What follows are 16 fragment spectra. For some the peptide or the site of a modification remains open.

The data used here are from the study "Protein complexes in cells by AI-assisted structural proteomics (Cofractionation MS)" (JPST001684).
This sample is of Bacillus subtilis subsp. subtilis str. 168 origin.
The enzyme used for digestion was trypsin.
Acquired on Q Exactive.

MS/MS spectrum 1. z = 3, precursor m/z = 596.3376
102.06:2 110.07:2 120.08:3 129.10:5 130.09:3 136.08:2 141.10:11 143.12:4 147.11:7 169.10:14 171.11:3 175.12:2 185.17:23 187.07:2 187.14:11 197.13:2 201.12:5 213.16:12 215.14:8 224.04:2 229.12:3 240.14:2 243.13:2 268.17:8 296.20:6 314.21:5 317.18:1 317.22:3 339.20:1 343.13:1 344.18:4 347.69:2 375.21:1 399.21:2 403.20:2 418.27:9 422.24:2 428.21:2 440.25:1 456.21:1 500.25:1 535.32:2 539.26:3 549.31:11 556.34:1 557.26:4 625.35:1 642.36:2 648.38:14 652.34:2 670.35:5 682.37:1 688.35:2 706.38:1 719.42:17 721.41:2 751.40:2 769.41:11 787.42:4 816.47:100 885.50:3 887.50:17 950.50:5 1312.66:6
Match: IVTIESSGIAPAVMTGLK
ID confidence: very high, 99%
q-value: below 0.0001
Peaks accounted for:
147.11: y1+
317.22: y3+
418.27: y4+
549.31: y5+
648.38: y6+
719.42: y7+
816.47: y8+
887.50: y9+
213.16: b2+
314.21: b3+
556.34: b5+
787.42: b8+
129.10: y1-H2O+
130.09: y1-NH3+
201.12: y4-NH3++
296.20: b3-H2O+
625.35: b6-H2O+
769.41: b8-H2O+
185.17: a2+
141.10: internal-AP-CO
143.12: internal-GI-CO
169.10: internal-AP
171.11: internal-GI
187.14: internal-TI-CO
197.13: internal-TI-H2O
215.14: internal-TI
240.14: internal-APA
243.13: internal-IE
268.17: internal-PAV
339.20: internal-GIAP
344.18: internal-TIE
403.20: internal-AVMT
102.06: imm. E

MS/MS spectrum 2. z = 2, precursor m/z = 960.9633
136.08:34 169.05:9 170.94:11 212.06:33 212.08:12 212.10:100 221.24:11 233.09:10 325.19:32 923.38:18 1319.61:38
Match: YNPNLPLSVC[+71.0371]MENVEK
ID confidence: low, 60%
Peaks accounted for:
923.38: y7+
1319.61: y11+
325.19: internal-PNL
136.08: imm. Y

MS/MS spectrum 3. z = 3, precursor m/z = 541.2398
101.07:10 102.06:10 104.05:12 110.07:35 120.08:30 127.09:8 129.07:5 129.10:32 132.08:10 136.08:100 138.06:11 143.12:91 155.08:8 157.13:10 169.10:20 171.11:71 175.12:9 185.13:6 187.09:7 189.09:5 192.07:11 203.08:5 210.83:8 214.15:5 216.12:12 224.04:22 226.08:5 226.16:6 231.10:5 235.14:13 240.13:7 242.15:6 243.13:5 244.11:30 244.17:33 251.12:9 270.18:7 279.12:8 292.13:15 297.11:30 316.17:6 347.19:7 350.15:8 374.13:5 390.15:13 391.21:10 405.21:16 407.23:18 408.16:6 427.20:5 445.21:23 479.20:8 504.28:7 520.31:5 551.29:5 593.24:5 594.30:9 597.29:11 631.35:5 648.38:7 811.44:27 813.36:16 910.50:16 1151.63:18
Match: MFQDSSLSESYAEK
ID confidence: high, 90%
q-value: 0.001
Peaks accounted for:
347.19: y3+
597.29: y5+
813.36: y7+
279.12: b2+
129.10: y1-H2O+
390.15: b3-NH3+
251.12: a2+
101.07: imm. Q
102.06: imm. E
104.05: imm. M
120.08: imm. F
136.08: imm. Y

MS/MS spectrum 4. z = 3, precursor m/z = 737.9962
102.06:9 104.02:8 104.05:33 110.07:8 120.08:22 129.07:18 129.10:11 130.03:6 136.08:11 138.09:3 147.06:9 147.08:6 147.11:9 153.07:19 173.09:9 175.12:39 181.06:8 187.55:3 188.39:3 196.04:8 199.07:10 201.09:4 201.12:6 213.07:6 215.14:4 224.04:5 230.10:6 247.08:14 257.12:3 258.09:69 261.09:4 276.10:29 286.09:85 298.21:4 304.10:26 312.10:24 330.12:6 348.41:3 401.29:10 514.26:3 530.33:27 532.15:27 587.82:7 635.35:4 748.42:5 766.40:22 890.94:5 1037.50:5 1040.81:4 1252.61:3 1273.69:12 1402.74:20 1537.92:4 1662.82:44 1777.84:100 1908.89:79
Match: EC[+71.0371]MDMEEVMERIDELIR
ID confidence: high, 90%
Peaks accounted for:
175.12: y1+
401.29: y3+
530.33: y4+
587.82: y9++
1273.69: y10+
1402.74: y11+
766.40: y12++
1662.82: y13+
1777.84: y14+
1908.89: y15+
304.10: b2+
286.09: b2-H2O+
532.15: b4-H2O+
102.06: a1+
276.10: a2+
247.08: internal-MD
261.09: internal-ME
514.26: internal-ERID
104.05: imm. M

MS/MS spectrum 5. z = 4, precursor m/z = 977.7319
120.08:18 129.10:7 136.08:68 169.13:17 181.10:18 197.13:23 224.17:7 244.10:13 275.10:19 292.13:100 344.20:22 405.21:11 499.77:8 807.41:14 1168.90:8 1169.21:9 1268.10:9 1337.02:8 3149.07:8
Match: YQLPVFITENGLGEFDKVEDGTVQDDYRIDYLR
ID confidence: low, 60%
Peaks accounted for:
499.77: y7++
807.41: y13++
292.13: b2+
405.21: b3+
275.10: b2-NH3+
1268.10: b23-NH3++
169.13: internal-PV-CO
197.13: internal-PV
244.10: internal-EN
344.20: internal-PVF
120.08: imm. F
136.08: imm. Y

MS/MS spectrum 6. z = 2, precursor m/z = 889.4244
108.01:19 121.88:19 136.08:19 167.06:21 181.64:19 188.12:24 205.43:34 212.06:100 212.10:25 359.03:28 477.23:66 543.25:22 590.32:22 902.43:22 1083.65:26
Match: NM(+15.99)DGNM(+15.99)PLALVIGSEGK
ID confidence: low, 60%
Peaks accounted for:
477.23: y5+
590.32: y6+
1083.65: y11+

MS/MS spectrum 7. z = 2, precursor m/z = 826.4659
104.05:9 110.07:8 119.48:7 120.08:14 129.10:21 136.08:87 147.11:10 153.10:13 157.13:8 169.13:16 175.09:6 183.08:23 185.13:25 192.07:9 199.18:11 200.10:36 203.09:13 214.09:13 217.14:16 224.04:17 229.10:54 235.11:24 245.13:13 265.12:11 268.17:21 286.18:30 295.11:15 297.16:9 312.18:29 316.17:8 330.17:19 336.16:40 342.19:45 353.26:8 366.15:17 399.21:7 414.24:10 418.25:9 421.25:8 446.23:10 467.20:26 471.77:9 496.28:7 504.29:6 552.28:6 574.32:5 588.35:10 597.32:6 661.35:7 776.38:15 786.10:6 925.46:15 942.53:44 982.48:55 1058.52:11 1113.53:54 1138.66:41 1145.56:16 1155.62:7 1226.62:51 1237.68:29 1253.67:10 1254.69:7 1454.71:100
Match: LATIDPVPAISVEQAK
ID confidence: very high, 99%
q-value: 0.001
Peaks accounted for:
147.11: y1+
574.32: y5+
661.35: y6+
942.53: y9+
471.77: y9++
1138.66: y11+
1253.67: y12+
185.13: b2+
286.18: b3+
129.10: y1-H2O+
414.24: y8-H2O++
268.17: b3-H2O+
496.28: b5-H2O+
157.13: a2+

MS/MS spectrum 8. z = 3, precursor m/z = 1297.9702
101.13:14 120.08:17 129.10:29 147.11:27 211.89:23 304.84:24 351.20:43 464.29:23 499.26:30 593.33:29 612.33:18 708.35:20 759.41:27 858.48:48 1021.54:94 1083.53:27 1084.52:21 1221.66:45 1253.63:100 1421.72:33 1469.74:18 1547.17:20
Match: RNLDIFVYSIAELDEMGVETQSQGLDFLDELGFK
ID confidence: high, 90%
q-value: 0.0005
Peaks accounted for:
147.11: y1+
351.20: y3+
464.29: y4+
593.33: y5+
708.35: y6+
1083.53: y9+
1253.63: y11+
499.26: b4+
759.41: b6+
858.48: b7+
1021.54: b8+
1221.66: b10+
1421.72: b12+
129.10: y1-H2O+
120.08: imm. F

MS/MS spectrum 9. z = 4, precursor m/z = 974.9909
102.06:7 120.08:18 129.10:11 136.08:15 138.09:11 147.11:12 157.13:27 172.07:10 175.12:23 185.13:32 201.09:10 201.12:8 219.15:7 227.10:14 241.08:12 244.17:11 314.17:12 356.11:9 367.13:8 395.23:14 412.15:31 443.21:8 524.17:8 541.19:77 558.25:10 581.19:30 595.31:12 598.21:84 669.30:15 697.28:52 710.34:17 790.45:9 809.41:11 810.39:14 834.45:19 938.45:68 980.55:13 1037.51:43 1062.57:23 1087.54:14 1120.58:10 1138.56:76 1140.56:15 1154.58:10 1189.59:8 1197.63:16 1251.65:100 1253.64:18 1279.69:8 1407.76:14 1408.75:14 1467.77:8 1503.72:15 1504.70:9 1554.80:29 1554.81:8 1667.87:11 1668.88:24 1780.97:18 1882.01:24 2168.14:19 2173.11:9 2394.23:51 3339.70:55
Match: LAEEDPTFRTQTNPETGQTIISGMGELHLDIIVDR
ID confidence: high, 90%
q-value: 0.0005
Peaks accounted for:
175.12: y1+
980.55: y8+
1279.69: y11+
1467.77: y13+
1554.80: y14+
1667.87: y15+
834.45: y15++
1780.97: y16+
1882.01: y17+
2168.14: y20+
2394.23: y22+
1197.63: y22++
3339.70: y30+
185.13: b2+
314.17: b3+
443.21: b4+
558.25: b5+
1503.72: b13+
157.13: a2+
102.06: imm. E
120.08: imm. F

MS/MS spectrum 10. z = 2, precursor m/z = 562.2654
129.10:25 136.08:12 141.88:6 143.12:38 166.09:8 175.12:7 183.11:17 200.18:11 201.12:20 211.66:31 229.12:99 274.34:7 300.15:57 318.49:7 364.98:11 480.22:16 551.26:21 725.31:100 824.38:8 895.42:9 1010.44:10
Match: LDAVC[+71.0371]ASMSR
ID confidence: high, 90%
Peaks accounted for:
175.12: y1+
480.22: y4+
551.26: y5+
725.31: y6+
824.38: y7+
1010.44: y9+
229.12: b2+
300.15: b3+
201.12: a2+

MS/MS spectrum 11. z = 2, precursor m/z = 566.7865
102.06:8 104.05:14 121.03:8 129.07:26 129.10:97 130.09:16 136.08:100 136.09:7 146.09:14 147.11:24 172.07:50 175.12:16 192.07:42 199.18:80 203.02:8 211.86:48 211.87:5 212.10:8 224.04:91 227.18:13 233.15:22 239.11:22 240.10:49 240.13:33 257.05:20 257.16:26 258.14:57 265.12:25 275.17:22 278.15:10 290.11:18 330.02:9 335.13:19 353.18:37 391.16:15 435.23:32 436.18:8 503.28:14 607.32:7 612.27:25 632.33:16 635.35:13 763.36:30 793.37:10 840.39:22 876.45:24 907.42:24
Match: QQLMELDQK
ID confidence: very high, 99%
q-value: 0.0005
Peaks accounted for:
147.11: y1+
275.17: y2+
503.28: y4+
632.33: y5+
763.36: y6+
876.45: y7+
129.10: y1-H2O+
130.09: y1-NH3+
257.16: y2-H2O+
258.14: y2-NH3+
239.11: b2-H2O+
240.10: b2-NH3+
353.18: b3-NH3+
612.27: b5-H2O+
840.39: b7-H2O+
102.06: imm. E
104.05: imm. M

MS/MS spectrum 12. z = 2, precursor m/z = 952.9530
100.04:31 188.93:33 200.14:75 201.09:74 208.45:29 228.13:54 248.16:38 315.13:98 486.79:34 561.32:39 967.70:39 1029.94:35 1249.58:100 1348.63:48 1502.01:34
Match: AENLEVSDEEVEAELTK
ID confidence: high, 90%
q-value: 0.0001
Peaks accounted for:
248.16: y2+
561.32: y5+
1249.58: y11+
1348.63: y12+
201.09: b2+
315.13: b3+
200.14: internal-NL-CO
228.13: internal-NL

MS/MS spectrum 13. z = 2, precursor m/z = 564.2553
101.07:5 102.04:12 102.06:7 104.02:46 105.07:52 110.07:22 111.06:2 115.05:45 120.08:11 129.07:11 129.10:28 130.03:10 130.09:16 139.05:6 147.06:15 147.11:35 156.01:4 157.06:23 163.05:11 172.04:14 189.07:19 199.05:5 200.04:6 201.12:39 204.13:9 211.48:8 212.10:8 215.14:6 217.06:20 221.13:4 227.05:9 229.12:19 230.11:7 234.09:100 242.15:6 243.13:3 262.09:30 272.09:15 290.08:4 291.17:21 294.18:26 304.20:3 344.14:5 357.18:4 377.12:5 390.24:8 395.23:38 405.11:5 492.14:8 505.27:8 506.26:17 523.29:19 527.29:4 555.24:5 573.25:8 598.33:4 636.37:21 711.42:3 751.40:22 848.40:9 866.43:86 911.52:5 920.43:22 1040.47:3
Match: SC[+71.0371]DDIQTFK
ID confidence: high, 90%
Peaks accounted for:
147.11: y1+
294.18: y2+
395.23: y3+
523.29: y4+
636.37: y5+
751.40: y6+
866.43: y7+
1040.47: y8+
262.09: b2+
377.12: b3+
492.14: b4+
129.10: y1-H2O+
130.09: y1-NH3+
505.27: y4-H2O+
506.26: y4-NH3+
234.09: a2+
201.12: internal-DI-CO
212.10: internal-QT-H2O
229.12: internal-DI
230.11: internal-QT
242.15: internal-IQ
290.08: internal-C[+71.0371]D
344.14: internal-DDI
357.18: internal-DIQ
405.11: internal-C[+71.0371]DD
101.07: imm. Q
120.08: imm. F

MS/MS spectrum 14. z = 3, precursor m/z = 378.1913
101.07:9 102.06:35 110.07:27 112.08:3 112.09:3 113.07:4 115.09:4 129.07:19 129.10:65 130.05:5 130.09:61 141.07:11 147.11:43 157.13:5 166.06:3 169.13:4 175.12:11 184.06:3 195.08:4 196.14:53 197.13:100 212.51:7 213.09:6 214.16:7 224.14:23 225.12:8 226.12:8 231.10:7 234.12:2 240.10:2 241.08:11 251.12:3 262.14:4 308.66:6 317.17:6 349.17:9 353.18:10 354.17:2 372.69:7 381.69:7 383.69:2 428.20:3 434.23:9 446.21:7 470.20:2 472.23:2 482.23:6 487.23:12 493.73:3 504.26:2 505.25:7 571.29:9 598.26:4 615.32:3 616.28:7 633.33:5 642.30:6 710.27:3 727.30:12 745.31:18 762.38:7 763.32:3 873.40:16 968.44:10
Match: QLEEQRSDK
ID confidence: very high, 99%
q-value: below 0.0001
Peaks accounted for:
147.11: y1+
262.14: y2+
349.17: y3+
633.33: y5+
317.17: y5++
762.38: y6+
381.69: y6++
446.21: y7++
493.73: b8++
129.10: y1-H2O+
130.09: y1-NH3+
615.32: y5-H2O+
308.66: y5-NH3++
372.69: y6-H2O++
873.40: y7-H2O+
224.14: b2-H2O+
225.12: b2-NH3+
353.18: b3-H2O+
354.17: b3-NH3+
482.23: b4-H2O+
383.69: b6-H2O++
968.44: b8-H2O+
101.07: a1+
214.16: a2+
487.23: internal-QRSD
102.06: imm. E
112.09: imm. R-NH3

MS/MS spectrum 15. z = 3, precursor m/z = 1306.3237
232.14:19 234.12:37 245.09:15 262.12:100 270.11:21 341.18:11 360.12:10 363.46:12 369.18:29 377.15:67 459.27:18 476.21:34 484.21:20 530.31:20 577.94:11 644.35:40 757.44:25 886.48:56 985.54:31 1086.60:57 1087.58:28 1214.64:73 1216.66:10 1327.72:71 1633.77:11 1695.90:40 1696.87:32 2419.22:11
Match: NFDVLDEETGLADRGTFIIDPDGVIQTVEINAGGIGR
ID confidence: high, 90%
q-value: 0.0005
Peaks accounted for:
232.14: y2+
459.27: y5+
530.31: y6+
644.35: y7+
757.44: y8+
886.48: y9+
985.54: y10+
1086.60: y11+
1214.64: y12+
1327.72: y13+
1695.90: y17+
262.12: b2+
377.15: b3+
476.21: b4+
245.09: b2-NH3+
360.12: b3-NH3+
234.12: a2+
270.11: internal-PDG
369.18: internal-PDGV

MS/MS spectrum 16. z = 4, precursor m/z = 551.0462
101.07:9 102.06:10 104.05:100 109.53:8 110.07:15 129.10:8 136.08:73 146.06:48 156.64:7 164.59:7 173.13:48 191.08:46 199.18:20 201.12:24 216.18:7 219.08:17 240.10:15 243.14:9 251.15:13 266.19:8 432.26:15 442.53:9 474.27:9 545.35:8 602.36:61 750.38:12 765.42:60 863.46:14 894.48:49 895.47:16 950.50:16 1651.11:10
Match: MSIIEHLEQLLEYGLERK
ID confidence: high, 90%
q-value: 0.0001
Peaks accounted for:
432.26: y3+
545.35: y4+
602.36: y5+
765.42: y6+
894.48: y7+
219.08: b2+
129.10: y1-H2O+
191.08: a2+
173.13: internal-SI-CO
201.12: internal-SI
243.14: internal-IE
251.15: internal-HL
101.07: imm. Q
102.06: imm. E
104.05: imm. M
110.07: imm. H
136.08: imm. Y